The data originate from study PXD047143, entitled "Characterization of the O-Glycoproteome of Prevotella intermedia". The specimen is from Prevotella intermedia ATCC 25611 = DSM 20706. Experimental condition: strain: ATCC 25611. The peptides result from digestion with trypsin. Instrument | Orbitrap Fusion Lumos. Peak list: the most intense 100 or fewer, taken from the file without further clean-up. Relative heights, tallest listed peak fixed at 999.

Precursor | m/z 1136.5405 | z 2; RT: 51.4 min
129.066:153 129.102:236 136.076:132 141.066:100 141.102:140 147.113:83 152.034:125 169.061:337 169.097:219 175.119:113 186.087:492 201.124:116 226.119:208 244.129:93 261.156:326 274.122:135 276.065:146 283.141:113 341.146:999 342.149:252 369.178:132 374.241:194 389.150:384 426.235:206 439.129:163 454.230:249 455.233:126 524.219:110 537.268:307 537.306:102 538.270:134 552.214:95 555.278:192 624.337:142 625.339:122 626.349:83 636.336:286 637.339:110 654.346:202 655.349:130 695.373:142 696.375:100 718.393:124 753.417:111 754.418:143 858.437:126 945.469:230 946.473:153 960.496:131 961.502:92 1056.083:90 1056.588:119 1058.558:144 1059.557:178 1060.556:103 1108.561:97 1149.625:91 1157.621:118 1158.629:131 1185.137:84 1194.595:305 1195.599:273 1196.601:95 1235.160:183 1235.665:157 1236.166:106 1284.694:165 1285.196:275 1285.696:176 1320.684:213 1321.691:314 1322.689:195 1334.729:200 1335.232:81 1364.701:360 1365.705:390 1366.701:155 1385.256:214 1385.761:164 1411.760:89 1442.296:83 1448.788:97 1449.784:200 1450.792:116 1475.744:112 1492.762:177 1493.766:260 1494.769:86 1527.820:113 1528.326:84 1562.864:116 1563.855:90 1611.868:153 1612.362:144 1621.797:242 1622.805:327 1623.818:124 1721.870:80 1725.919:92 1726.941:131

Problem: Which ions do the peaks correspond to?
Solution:
136.076,imm Y
175.119,y1
274.122,b2
389.150,b3
524.219,a4
552.214,b4
654.346,y11(2+)
718.393,y6
960.496,y8
961.502,y8 M+1
1194.595,y10
1195.599,y10 M+1
1196.601,y10 M+2
1364.701,y12
1365.705,y12 M+1
1366.701,y12 M+2
1475.744,y13-17
1492.762,y13
1493.766,y13 M+1
1494.769,y13 M+2
1621.797,y14
1622.805,y14 M+1
1623.818,y14 M+2

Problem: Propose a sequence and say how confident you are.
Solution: LC[Carbamidomethyl]DYVEQGLSFNQAMELVR
Conf.: 99%
Further peaks fit a co-eluting peptide: GQPAGDLTVVTAADGKTVYLKYVLSYASYINK/3 at m/z 1135.94, with y1 147.113, b2 186.087, y2 261.156, b3 283.141, y3 374.241, y4 537.306, y5 624.337, y6 695.373, y7 858.437, y8 945.469, y9 1058.558, y10 1157.621, y11 1320.684, y12 1448.788